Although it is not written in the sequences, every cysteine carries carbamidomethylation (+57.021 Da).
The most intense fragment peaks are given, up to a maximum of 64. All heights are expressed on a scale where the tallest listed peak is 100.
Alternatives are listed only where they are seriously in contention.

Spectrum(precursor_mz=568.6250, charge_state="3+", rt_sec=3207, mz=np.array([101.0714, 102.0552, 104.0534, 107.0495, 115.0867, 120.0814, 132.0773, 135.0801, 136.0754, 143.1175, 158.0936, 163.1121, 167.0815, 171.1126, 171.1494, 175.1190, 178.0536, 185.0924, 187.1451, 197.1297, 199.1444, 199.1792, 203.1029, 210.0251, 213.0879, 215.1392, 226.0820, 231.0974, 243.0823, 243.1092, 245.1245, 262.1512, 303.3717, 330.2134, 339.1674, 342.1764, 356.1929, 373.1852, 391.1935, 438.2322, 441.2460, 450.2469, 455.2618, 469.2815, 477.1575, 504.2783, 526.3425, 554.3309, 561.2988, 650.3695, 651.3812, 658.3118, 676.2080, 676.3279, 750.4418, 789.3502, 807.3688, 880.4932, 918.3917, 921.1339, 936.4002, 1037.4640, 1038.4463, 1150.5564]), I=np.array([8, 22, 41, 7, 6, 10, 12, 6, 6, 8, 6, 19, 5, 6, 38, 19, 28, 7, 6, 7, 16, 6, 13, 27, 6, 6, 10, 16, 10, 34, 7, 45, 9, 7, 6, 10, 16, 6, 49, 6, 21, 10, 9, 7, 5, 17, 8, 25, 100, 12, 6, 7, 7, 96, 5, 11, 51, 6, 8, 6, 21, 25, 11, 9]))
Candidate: VVNQLLTEMDGIESR (prob. 0.99)
PTMs: none
Monoisotopic mass: 1702.8560 Da
Error: -1.6 ppm
Explained intensity: 72%
Backbone bonds with an ion: 11 of 14
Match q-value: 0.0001
Precursor neutral mass: 1702.853 Da
Residues whose order the peaks leave open: N3-Q4, T7-E8
Fragment ions: 101.0714 -> imm Q, 102.0552 -> imm E, 104.0534 -> imm M, 143.1175 -> int. GI-CO, 158.0936 -> y1-NH3+, 171.1126 -> int. GI, 171.1494 -> a2+, 175.1190 -> y1+, 187.1451 -> int. LT-CO, 197.1297 -> int. LT-H2O, 199.1444 -> b2+, 203.1029 -> int. TE-CO, 213.0879 -> int. TE-H2O, 215.1392 -> int. LT, 231.0974 -> int. TE, 243.1092 -> int. NQ, 245.1245 -> y2-NH3+, 262.1512 -> y2+, 342.1764 -> int. VNQ, 356.1929 -> int. NQL, 373.1852 -> y3-H2O+, 391.1935 -> y3+, 441.2460 -> b4+, 455.2618 -> int. VNQL, 504.2783 -> y4+, 554.3309 -> b5+, 561.2988 -> y5+, 658.3118 -> y6-H2O+, 676.3279 -> y6+, 789.3502 -> y7-H2O+, 807.3688 -> y7+, 918.3917 -> y8-H2O+, 1037.4640 -> y9+

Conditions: The proteins had been digested by trypsin. Mass spectrometer: Q Exactive. Fragmentation method: HCD.